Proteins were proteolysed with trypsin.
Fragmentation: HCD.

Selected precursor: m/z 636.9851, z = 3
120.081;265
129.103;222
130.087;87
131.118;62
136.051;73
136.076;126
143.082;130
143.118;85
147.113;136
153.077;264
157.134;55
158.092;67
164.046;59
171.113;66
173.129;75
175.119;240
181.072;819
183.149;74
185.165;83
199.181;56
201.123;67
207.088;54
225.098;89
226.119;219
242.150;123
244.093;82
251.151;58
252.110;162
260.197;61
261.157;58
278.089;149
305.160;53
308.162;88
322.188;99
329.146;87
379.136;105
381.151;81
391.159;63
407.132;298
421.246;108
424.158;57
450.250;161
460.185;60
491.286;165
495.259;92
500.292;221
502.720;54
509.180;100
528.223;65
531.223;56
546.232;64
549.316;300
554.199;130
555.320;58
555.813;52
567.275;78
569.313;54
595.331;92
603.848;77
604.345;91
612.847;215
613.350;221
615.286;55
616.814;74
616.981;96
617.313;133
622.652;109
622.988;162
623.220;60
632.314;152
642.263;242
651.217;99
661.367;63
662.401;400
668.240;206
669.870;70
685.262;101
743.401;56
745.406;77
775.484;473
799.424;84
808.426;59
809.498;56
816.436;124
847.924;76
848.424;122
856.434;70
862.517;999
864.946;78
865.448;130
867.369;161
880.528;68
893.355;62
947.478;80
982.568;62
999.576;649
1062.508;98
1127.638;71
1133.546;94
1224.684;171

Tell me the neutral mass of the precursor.
With 1.00728 as the proton mass, (m/z − 1.00728) × 3 = 1907.933 Da.

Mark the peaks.
ion	m/z
y1 +R	175.12
y2 +F	322.19
y3 +Q	450.25
y4 +V	549.32
y5 +L	662.40
y6 +L	775.48
y7 +S	862.52
y8 +H	999.58
y8^2+	500.29
y9 +Q	1127.64
y10 +P	1224.68
y10^2+	612.85
y11^2+ +N	669.87
y12^2+ +F	743.40
y14^2+ +NE	864.95
b1 +[Carbamyl]-H	181.07
b3 +NE	424.16
y1-NH3	158.09
y2-NH3	305.16
y8-H2O^2+	491.29
y9-H2O^2+	555.32
y9-NH3^2+	555.81
y14-NH3^2+	856.43
b2-NH3	278.09
b3-NH3	407.13
b4-NH3	554.20
b5-NH3	668.24
b7-NH3	893.36
a1	153.08
int(SL-CO)	173.13
int(SL)	201.12
int(HS-H2O)	207.09
int(HS)	225.10
int(PQ)	226.12
int(NE)	244.09
int(NEF)	391.16
Imm-F	120.08
y10^2+ isotope	613.35
y14^2+ isotope	865.45

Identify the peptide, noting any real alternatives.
{"[Carbamyl]-HNEFNPQHSLLVQFR": "99%"}

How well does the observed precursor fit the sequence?
The theoretical m/z is 636.9870, which gives an error of -2.9 ppm.

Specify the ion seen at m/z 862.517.
At m/z 862.517 the ion is y7, which denotes the last 7 residues (SLLVQFR), charge 1+.

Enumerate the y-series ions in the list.
y1, y2, y3, y4, y5, y6, y7, y8, y9, y10, y11, y12 and y14.

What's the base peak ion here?
The ion y7 accounts for m/z 862.517: the last 7 residues (SLLVQFR), charge 1+.